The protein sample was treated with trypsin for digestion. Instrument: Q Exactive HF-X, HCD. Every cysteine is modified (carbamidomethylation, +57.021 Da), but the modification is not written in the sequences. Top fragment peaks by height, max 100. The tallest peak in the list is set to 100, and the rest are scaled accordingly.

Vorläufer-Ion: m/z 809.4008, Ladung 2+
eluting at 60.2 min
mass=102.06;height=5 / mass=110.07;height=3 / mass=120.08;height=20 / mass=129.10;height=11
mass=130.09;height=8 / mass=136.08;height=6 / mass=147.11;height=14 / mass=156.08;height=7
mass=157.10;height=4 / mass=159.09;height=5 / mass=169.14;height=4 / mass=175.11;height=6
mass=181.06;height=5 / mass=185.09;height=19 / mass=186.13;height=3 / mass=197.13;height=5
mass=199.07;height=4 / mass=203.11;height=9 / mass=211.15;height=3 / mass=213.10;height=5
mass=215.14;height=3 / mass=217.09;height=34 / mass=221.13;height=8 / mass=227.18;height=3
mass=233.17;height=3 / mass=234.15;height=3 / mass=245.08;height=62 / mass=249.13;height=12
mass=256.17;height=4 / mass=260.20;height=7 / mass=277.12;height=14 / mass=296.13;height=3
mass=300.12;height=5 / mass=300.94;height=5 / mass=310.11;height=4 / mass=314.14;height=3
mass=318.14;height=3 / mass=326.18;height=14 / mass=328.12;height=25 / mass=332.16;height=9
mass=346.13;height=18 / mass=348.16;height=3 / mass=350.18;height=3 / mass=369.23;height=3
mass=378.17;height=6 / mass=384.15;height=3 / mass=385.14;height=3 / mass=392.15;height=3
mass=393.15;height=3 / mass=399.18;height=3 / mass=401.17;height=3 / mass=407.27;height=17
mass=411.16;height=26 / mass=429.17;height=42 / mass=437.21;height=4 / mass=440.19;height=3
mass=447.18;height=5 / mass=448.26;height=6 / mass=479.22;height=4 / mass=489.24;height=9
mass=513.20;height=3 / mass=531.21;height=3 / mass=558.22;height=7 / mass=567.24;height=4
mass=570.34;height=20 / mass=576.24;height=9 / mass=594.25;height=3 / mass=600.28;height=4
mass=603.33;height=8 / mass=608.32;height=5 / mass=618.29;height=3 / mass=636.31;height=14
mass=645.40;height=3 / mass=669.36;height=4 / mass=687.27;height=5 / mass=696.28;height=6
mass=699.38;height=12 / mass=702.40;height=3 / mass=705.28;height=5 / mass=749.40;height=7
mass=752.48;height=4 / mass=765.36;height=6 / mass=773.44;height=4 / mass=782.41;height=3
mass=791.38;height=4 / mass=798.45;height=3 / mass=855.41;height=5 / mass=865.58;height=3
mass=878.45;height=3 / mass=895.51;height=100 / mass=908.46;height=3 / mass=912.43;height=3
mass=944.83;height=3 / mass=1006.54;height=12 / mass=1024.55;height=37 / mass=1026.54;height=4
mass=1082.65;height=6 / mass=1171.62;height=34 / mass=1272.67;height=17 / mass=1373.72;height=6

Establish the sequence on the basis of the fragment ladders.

The precursor ion (m/z 809.4008, charge 2+) has a neutral mass of 1616.787 Da.

Stepping through the y ions from the C-terminus, beginning from water plus a proton (19.018):
y1 147.11: +128.09 = K
y2 260.20: +113.09 = L/I
y3 407.27: +147.07 = F
y4 570.34: +163.07 = Y
y5 699.38: +129.04 = E
y6 798.45: +99.07 = V
y7 895.51: +97.06 = P
y8 1024.55: +129.04 = E
y9 1171.62: +147.07 = F
y10 1272.67: +101.05 = T
y11 1373.72: +101.05 = T
Final y -> MH+: 244.07 = a gap consistent with D + E, or M(+15.99) + P

For the b series, read from the N-terminus and start from a proton (1.007):
b2 245.08: +244.07 = a gap consistent with D + E, or M(+15.99) + P
b3 346.13: +101.05 = T
b4 447.18: +101.05 = T
b5 594.25: +147.07 = F

These steps get as far as [gap 244.07]TTFEPVEYFLK, leaving the gaps open. Any L could be I.

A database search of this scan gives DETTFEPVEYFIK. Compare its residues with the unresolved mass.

244.07 Da is DE, whose residues add up to 244.070.
Peptide mass: 1616.761 Da (calculated).

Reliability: confident
Matched peaks: 102.06 = immonium E, 120.08 = immonium F, 129.10 = y1-H2O, 130.09 = y1-NH3, 136.08 = immonium Y, 147.11 = y1, 169.14 = internal-PV-CO, 175.11 = internal-TT-CO, 185.09 = internal-TT-H2O, 197.13 = internal-PV, 203.11 = internal-TT, 217.09 = a2, 221.13 = internal-TF-CO, 245.08 = b2, 249.13 = internal-TF, 260.20 = y2, 277.12 = internal-FE, 318.14 = a3, 326.18 = internal-EPV, 328.12 = b3-H2O, 332.16 = internal-TTF-H2O, 346.13 = b3, 350.18 = internal-TTF, 378.17 = internal-TFE, 407.27 = y3, 429.17 = b4-H2O, 440.19 = internal-EYF, 447.18 = b4, 448.26 = y7++, 479.22 = internal-ETTF, 489.24 = internal-PVEY, 570.34 = y4, 576.24 = b5-H2O, 594.25 = b5, 636.31 = internal-PVEYF, 699.38 = y5, 705.28 = b6-H2O, 749.40 = internal-PVEYFI, 798.45 = y6, 895.51 = y7, 1006.54 = y8-H2O, 1024.55 = y8, 1171.62 = y9, 1272.67 = y10, 1373.72 = y11